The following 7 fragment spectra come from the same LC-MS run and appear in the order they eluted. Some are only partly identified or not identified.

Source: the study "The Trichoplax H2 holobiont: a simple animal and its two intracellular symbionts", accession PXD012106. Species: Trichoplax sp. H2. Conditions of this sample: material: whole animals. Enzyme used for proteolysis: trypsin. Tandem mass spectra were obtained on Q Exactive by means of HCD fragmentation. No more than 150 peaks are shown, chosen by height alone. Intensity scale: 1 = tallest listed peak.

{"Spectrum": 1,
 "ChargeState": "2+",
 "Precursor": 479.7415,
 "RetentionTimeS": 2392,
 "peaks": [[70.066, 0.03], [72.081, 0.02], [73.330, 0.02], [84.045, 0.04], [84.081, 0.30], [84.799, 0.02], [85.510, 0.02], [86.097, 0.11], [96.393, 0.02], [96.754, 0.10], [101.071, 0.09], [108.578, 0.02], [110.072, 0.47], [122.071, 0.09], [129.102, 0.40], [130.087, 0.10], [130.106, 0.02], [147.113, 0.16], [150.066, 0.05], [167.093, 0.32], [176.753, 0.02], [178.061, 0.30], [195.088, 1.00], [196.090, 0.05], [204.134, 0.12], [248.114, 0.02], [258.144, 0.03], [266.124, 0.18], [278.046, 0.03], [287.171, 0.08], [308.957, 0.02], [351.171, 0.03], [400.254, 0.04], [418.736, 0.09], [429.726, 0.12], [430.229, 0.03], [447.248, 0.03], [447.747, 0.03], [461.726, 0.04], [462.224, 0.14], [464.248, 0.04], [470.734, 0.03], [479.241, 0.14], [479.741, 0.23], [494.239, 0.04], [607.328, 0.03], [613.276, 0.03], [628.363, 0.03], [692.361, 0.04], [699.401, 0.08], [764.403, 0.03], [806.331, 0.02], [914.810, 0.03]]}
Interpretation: HGFAAEAQK
How sure: 0.85
Annotation: b2 = 195.088; imm. H = 110.072; y1-H2O = 129.102; a2 = 167.093; imm. K-NH3 = 84.081; parent 2+ = 479.741; y1 = 147.113; y1-NH3 = 130.087; imm. Q = 101.071; b2 iso1 = 196.090; imm. E-H2O = 84.045; y2-NH3 = 258.144; y7 = 764.403; b6 = 613.276; parent-H2O 2+ = 470.734; y1-H2O iso1 = 130.106

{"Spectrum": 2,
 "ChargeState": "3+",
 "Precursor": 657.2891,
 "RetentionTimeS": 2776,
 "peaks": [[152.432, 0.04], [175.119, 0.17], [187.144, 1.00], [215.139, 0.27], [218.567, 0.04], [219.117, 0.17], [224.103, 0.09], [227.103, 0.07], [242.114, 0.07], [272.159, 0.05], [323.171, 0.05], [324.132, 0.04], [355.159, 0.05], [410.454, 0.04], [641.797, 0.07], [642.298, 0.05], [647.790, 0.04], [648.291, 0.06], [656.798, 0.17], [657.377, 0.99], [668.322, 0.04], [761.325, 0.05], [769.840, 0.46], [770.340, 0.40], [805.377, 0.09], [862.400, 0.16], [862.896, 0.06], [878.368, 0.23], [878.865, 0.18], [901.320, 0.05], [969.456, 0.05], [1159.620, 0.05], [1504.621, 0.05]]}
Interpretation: TLGC(+57.02)PEQTDYHNQNHR
How sure: 0.90
Annotation: a2 = 187.144; y12 2+ = 769.840; y12 2+ iso1 = 770.340; b2 = 215.139; y14 2+ = 878.368; y14 2+ iso1 = 878.865; y1 = 175.119; y6 = 805.377; internal PE = 227.103; y10-H2O 2+ iso1 = 648.291; internal PEQ = 355.159; y12-NH3 2+ = 761.325; b3 = 272.159; y10-H2O 2+ = 647.790; y5 = 668.322

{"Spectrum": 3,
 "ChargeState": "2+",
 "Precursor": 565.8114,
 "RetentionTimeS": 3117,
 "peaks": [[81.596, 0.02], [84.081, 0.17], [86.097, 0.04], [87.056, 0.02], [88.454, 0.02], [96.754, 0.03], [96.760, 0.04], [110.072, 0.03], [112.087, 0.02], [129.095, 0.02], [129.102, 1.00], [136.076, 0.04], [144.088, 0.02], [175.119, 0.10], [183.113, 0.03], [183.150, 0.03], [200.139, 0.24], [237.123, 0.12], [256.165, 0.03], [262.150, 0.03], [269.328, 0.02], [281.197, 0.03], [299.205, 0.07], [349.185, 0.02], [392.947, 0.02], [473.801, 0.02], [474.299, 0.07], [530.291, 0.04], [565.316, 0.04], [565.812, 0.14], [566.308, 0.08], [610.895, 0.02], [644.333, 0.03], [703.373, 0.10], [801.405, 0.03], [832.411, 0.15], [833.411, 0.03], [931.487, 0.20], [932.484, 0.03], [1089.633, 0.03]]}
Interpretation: AKVENDLVSR
How sure: 0.99
Annotation: b2 = 200.139; y8 = 931.487; imm. K-NH3 = 84.081; y7 = 832.411; parent 2+ = 565.812; y1 = 175.119; y6 = 703.373; parent 2+ iso1 = 566.308; y4 = 474.299; b3 = 299.205; imm. L/I = 86.097; y9 2+ = 530.291; b2-NH3 = 183.113; y7 iso1 = 833.411; y8 iso1 = 932.484; y2 = 262.150; b3-H2O = 281.197; imm. N = 87.056; imm. R-NH3 = 112.087

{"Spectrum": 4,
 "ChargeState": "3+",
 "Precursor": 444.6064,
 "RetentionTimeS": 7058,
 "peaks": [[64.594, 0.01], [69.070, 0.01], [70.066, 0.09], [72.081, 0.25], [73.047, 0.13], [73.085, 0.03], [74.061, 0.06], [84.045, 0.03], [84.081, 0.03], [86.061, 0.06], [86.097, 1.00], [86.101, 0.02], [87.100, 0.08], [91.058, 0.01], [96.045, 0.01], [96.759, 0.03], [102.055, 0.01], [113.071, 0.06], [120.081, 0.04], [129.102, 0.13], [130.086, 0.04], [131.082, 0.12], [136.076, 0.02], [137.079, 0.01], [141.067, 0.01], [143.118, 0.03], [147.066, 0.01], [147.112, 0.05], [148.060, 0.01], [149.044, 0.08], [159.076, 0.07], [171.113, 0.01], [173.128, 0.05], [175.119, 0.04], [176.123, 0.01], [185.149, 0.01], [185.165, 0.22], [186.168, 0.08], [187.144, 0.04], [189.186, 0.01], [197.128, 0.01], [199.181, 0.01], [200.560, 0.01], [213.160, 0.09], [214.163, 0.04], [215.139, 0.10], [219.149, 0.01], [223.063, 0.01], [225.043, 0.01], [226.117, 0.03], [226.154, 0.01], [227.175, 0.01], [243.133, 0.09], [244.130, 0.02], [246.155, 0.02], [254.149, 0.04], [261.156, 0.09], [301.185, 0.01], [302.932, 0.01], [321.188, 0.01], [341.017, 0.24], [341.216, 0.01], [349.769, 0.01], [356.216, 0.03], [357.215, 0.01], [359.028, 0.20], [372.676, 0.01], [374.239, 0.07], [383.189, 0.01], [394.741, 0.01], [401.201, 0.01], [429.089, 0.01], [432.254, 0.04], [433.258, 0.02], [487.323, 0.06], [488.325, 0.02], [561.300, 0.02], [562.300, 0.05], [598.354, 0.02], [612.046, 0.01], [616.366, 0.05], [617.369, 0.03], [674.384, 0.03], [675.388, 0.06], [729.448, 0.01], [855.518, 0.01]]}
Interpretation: AVKPGPTPPNLLK
How sure: 0.80
Annotation: imm. L/I = 86.097; imm. V = 72.081; y1-H2O = 129.102; imm. P = 70.066; imm. L/I iso1 = 87.100; y4 = 487.323; y1 2+ = 74.061; y1 = 147.112; y3 2+ = 187.144; y1-NH3 = 130.086; imm. K-NH3 = 84.081; a2 = 143.118; imm. V iso1 = 73.085; y4 iso1 = 488.325; b2 = 171.113; y6 2+ = 341.216

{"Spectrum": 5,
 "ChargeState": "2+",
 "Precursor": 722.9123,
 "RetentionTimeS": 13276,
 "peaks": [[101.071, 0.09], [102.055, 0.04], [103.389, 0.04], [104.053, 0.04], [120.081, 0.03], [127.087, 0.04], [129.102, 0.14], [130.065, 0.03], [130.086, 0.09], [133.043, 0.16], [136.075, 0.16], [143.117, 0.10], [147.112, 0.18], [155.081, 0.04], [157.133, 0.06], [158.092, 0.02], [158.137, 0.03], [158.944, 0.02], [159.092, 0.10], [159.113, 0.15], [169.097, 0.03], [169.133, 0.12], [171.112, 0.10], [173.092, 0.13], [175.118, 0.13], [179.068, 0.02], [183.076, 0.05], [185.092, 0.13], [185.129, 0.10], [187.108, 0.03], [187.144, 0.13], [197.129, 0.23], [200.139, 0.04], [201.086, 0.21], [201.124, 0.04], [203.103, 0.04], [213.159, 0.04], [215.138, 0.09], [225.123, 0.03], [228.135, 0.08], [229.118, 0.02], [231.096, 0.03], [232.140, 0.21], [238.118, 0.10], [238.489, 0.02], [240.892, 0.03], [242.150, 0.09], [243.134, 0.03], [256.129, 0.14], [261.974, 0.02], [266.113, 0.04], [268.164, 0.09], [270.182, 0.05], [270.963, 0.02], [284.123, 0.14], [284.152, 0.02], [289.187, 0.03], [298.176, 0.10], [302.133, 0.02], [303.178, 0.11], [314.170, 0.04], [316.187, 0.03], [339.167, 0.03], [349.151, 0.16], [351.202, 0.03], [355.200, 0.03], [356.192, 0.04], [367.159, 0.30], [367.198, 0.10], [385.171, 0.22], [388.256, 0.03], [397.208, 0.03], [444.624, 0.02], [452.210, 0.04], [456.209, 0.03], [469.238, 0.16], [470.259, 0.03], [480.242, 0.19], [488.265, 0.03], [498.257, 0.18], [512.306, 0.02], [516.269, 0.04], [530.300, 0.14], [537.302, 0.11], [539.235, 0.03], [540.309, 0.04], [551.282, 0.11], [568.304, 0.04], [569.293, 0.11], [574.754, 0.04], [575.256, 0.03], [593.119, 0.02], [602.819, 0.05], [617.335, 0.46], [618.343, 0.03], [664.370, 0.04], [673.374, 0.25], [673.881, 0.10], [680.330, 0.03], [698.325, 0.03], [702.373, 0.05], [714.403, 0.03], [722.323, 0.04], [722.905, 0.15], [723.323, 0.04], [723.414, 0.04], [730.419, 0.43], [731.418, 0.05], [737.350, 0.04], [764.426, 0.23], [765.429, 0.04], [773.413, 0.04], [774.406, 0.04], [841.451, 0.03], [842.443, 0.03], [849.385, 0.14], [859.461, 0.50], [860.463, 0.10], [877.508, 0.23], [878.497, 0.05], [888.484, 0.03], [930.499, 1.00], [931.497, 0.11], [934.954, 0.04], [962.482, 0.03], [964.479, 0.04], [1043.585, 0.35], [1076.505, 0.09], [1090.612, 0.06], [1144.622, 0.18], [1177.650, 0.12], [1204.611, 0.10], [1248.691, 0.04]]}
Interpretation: VPASNVIGGIGLGYK
How sure: 0.99
Annotation: y14 2+ = 673.374; y8 = 764.426; b2 = 197.129; y9 = 877.508; y1 = 147.112; imm. Y = 136.075; b5 = 469.238; parent 2+ = 722.905; internal PAS = 256.129; y1-H2O = 129.102; y12 = 1177.650; a2 = 169.133; b6-NH3 = 551.282; y5 = 537.302; y14 2+ iso1 = 673.881; y3 = 367.198; internal PAS-H2O = 238.118; y1-NH3 = 130.086; b3 = 268.164; internal IGG = 228.135; y11 = 1090.612; internal VIG = 270.182; y13 = 1248.691; b5-NH3 = 452.210; y8 iso1 = 765.429; a6 = 540.309; b6 = 568.304; b7-NH3 = 664.370; b4 = 355.200; parent-NH3 2+ = 714.403
Probably co-isolated: EATTLAEISNLAGR, charge 2, m/z 723.38; its peaks: y1 = 175.118; b2 = 201.086; y2 = 232.140; b3 = 302.133; y3 = 303.178; y5 = 530.300; y6 = 617.335; y7 = 730.419; y8 = 859.461; y9 = 930.499; y10 = 1043.585; y11 = 1144.622

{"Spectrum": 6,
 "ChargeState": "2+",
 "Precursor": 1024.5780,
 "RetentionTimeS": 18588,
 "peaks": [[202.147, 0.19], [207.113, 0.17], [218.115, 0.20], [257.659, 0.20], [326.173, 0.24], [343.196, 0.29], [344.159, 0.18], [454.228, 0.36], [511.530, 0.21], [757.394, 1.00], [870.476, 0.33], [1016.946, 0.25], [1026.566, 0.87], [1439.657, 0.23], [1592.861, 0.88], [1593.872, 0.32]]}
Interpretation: TAIGLPEVQLGVLPAAGGTQR
How sure: 0.90
Annotation: y8 = 757.394; y16 = 1592.861; y11 = 1026.566; internal PEVQ = 454.228; y9 = 870.476; y16 iso1 = 1593.872; b4 = 343.196

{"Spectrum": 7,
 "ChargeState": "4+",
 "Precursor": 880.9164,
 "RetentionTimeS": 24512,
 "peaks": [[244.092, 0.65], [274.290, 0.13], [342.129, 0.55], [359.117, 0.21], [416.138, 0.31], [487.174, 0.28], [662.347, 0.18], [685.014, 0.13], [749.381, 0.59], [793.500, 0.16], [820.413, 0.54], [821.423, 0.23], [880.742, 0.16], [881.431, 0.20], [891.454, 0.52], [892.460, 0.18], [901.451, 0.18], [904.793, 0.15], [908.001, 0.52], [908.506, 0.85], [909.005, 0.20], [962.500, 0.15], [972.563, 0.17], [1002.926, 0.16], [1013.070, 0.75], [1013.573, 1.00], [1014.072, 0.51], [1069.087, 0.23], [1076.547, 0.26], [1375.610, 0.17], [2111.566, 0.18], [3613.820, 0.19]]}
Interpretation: ELKGNDYVDPEDPATMAENELLNAAASIEMAAK
How sure: 0.60
Annotation: y7 = 749.381; internal DPE = 342.129; y8 = 820.413; y9 = 891.454; y11 = 1076.547; y8 iso1 = 821.423; y9 iso1 = 892.460; y6 = 662.347; b8-H2O = 901.451; b12 = 1375.610; y10 = 962.500